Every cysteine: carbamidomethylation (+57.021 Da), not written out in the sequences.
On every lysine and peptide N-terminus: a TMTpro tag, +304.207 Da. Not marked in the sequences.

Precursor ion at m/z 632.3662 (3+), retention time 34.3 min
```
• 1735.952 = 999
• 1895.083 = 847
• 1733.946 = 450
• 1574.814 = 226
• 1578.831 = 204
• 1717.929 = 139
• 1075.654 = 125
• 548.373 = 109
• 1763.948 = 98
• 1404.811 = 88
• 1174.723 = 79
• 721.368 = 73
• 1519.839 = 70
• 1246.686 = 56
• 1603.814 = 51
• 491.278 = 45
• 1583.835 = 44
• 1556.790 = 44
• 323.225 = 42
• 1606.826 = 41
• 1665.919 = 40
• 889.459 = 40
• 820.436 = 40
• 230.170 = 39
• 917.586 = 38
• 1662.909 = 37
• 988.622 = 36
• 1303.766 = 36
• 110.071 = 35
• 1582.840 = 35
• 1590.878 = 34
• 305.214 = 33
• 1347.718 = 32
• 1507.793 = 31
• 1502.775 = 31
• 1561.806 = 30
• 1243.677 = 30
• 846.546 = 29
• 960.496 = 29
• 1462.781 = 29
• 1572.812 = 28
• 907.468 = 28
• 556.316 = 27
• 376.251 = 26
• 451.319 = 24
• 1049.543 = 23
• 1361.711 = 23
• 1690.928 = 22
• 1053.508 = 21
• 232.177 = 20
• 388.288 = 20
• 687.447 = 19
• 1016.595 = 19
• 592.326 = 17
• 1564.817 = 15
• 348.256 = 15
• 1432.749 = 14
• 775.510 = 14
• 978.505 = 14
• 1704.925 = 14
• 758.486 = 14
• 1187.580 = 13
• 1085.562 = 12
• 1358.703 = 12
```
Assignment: ADTEVSAAAARPK - 99%
Molecular formula: C69[13C]14H141N19[15N]4O26
Theoretical neutral mass: 1894.0769 Da
Explained intensity: 39%
Protein match: Melanoma-associated antigen D1 (Maged1, Q9ES73)
Organism: Rattus norvegicus
Measured neutral mass: 1894.077 Da
Order taken from the database: A10-R11
Assignments:
1895.083,p
1075.654,y8
548.373,y2
1404.811,y11
1174.723,y9
721.368,b4
1519.839,y12
491.278,b2
889.459,b6-H2O
820.436,b5
917.586,y6
988.622,y7
1303.766,y10
305.214,whole tag
1347.718,b11
846.546,y5
960.496,b7-H2O
907.468,b6
376.251,b1
451.319,y1
1049.543,b8
687.447,y3-NH3
592.326,b3
348.256,a1
775.510,y4
978.505,b7
758.486,y4-NH3

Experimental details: This one is from Rattus norvegicus. Experimental condition: material: hippocampus; time: aged (70 weeks old at start); tmt mix: ethanol gavage and water gavage rats; fraction: 22. Protease: trypsin. Tandem mass spectra were obtained on Q Exactive HF.